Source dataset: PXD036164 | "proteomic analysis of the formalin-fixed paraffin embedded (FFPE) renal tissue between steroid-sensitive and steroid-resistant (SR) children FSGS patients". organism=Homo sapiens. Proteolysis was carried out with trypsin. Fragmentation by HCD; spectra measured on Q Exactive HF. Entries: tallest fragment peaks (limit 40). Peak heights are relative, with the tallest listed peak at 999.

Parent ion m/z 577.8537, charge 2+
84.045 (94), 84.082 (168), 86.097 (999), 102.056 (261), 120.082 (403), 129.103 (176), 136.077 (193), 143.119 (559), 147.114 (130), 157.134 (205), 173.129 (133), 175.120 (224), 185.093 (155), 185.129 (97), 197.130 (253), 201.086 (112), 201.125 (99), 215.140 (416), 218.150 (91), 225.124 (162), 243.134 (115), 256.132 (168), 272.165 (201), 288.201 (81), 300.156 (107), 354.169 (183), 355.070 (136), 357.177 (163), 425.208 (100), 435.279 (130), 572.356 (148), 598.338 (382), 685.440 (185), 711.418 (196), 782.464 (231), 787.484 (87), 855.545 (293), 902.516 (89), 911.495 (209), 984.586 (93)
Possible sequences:
#1 (+57.02)-LEGILGGLGLR [0.85]
Modifications: carbamidomethylation on the N-terminus
Formula: C51H91N15O15
Theoretical neutral mass: 1153.6819 Da
Explained intensity: 41%
From protein: Haloacid dehalogenase-like hydrolase domain-containing protein 3 (HDHD3, Q9BSH5)
Location: 141-151
Observed mass: 1153.693 Da
Explained peaks:
y1 175.120
y2 288.201
y6 572.356
y7 685.440
y9 855.545
y10 984.586
b2 300.156
b3 357.177
a1 143.119
a2 272.165
imm. E-H2O 84.045
imm. L/I 86.097
imm. E 102.056